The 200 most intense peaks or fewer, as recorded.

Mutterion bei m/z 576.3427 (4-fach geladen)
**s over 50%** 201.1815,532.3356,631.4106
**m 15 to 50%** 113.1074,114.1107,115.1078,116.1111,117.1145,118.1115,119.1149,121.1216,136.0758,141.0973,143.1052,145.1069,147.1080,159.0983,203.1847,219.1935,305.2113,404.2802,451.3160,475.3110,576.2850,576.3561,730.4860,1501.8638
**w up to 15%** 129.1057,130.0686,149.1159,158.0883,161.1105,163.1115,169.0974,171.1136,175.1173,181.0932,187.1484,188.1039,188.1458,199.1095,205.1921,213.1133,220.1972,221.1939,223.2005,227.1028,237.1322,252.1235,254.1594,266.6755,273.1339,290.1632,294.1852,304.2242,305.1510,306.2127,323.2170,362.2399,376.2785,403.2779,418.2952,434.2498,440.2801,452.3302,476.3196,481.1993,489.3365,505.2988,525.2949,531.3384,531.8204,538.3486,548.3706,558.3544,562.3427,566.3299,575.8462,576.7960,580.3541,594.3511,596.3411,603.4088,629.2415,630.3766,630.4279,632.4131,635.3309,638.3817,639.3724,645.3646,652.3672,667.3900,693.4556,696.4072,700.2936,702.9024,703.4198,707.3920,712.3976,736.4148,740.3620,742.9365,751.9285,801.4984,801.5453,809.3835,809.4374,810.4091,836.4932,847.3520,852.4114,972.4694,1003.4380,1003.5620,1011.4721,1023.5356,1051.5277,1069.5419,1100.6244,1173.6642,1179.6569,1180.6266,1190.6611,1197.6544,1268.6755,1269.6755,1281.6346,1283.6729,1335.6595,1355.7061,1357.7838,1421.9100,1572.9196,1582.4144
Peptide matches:
#1 [iTRAQ8plex]-VAGVVAPTLPREDLEK[iTRAQ8plex], 99%
Mods: an iTRAQ 8-plex tag on the N-terminus and an iTRAQ 8-plex tag on K16
Formula: C89[13C]14H176N26[15N]2O30
Precursor mass error: -4.4 ppm
Explained intensity: 48%
Backbone bonds with an ion: 12 of 15
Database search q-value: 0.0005
Organism: Homo sapiens
Neutral mass: 2301.342 Da
Residues whose order the peaks leave open: P10-D13
Marked peaks: 451.3160: y1 +K[iTRAQ8plex], 580.3541: y2 +E, 693.4556: y3 +L, 1190.6611: y7, 652.3672: y8++ +L, 702.9024: y9++ +T, 1501.8638: y10 +P, 1572.9196: y11 +A, 836.4932: y12++ +V, 404.2802: b1 +[iTRAQ8plex]-V, 475.3110: b2 +A, 532.3356: b3 +G, 631.4106: b4 +V, 730.4860: b5 +V, 801.4984: b6 +A, 562.3427: y2-H2O, 376.2785: a1, 603.4088: a4, 305.2113: whole tag, 113.1074: reporter, 114.1107: reporter, 115.1078: reporter, 116.1111: reporter, 117.1145: reporter, 118.1115: reporter, 119.1149: reporter, 121.1216: reporter, 306.2127: whole tag M+1, 632.4131: b4 M+1

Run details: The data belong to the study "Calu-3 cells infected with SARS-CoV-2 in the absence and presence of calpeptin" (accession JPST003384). The analysed material came from Homo sapiens. Conditions of this sample: strain: Calu-3; material: cells. Digestion was done with trypsin. The spectra were recorded on TripleTOF 5600.